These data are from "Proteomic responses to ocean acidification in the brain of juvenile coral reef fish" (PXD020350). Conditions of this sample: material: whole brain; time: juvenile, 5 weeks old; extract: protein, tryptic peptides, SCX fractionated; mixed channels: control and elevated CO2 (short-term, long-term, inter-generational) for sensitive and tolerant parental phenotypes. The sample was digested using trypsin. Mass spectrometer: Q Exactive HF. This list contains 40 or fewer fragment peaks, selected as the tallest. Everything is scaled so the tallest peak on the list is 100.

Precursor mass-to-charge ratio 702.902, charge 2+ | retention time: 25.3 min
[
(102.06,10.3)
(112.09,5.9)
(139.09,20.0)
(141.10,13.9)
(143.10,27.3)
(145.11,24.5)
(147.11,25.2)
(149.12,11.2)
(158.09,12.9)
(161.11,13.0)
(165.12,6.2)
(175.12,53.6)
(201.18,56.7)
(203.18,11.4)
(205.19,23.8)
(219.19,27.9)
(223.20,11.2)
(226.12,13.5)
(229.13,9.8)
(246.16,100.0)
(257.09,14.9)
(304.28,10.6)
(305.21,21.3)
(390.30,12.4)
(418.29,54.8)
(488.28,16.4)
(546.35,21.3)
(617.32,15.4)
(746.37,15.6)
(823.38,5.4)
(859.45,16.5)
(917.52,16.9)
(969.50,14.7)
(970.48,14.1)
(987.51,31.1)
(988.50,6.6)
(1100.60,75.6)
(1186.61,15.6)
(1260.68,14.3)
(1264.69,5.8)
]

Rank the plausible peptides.
[iTRAQ8plex]-LQIEELEAR (confidence 99%)

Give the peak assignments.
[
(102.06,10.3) immonium E
(112.09,5.9) immonium R-NH3
(139.09,20.0) unknown
(141.10,13.9) unknown
(143.10,27.3) unknown
(145.11,24.5) unknown
(147.11,25.2) unknown
(149.12,11.2) unknown
(158.09,12.9) y1-NH3
(161.11,13.0) unknown
(165.12,6.2) unknown
(175.12,53.6) y1
(201.18,56.7) unknown
(203.18,11.4) unknown
(205.19,23.8) unknown
(219.19,27.9) unknown
(223.20,11.2) unknown
(226.12,13.5) unknown
(229.13,9.8) y2-NH3
(246.16,100.0) y2
(257.09,14.9) unknown
(304.28,10.6) unknown
(305.21,21.3) unknown
(390.30,12.4) a1
(418.29,54.8) b1
(488.28,16.4) y4
(546.35,21.3) b2
(617.32,15.4) y5
(746.37,15.6) y6
(823.38,5.4) unknown
(859.45,16.5) y7
(917.52,16.9) b5
(969.50,14.7) y8-H2O
(970.48,14.1) y8-NH3
(987.51,31.1) y8
(988.50,6.6) unknown
(1100.60,75.6) unknown
(1186.61,15.6) unknown
(1260.68,14.3) unknown
(1264.69,5.8) unknown
]

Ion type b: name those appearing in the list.
b1, b2 and b5.

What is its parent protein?
NADH dehydrogenase [ubiquinone] 1 alpha subcomplex subunit 13 (A0A3Q1F6X1), residues 60 to 68.

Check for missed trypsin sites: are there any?
None present.

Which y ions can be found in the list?
y1, y2, y4, y5, y6, y7 and y8.